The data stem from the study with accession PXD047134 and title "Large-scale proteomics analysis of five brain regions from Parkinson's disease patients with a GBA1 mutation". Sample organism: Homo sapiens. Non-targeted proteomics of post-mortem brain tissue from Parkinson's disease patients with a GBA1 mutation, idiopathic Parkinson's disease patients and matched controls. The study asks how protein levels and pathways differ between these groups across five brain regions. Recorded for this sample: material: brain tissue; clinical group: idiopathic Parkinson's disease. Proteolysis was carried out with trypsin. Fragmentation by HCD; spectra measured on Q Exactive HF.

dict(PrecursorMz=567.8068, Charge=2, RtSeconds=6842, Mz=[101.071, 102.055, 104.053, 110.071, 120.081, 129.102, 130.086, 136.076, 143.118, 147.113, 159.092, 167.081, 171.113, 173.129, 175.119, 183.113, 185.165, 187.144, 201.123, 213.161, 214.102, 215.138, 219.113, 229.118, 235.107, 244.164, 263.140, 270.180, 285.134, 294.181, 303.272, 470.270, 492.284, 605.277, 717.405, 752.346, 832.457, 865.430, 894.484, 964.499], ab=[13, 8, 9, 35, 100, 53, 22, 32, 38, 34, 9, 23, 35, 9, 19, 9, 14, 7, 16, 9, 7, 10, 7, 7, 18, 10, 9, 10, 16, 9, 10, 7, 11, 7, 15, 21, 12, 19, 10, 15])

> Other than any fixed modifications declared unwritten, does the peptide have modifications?
Nope.

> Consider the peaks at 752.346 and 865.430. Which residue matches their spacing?
The residue mass of leucine or isoleucine (L/I) is 113.084, which matches the gap of 113.084.

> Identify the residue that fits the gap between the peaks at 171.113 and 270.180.
Delta = 99.067; match: valine (V) (residue mass 99.068).

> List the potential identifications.
AVVLFDEVDK, probability 0.99

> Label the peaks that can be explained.
102.06 → E immonium
120.08 → F immonium
129.10 → y1-H2O
130.09 → y1-NH3
143.12 → a2
147.11 → y1
171.11 → b2
185.17 → int(VL-CO)
201.12 → int(EV-CO)
213.16 → int(VL)
229.12 → int(EV)
270.18 → b3
605.28 → y5
752.35 → y6
865.43 → y7
964.50 → y8

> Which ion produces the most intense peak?
m/z 120.081 is assigned as F immonium, that is, the immonium ion of phenylalanine.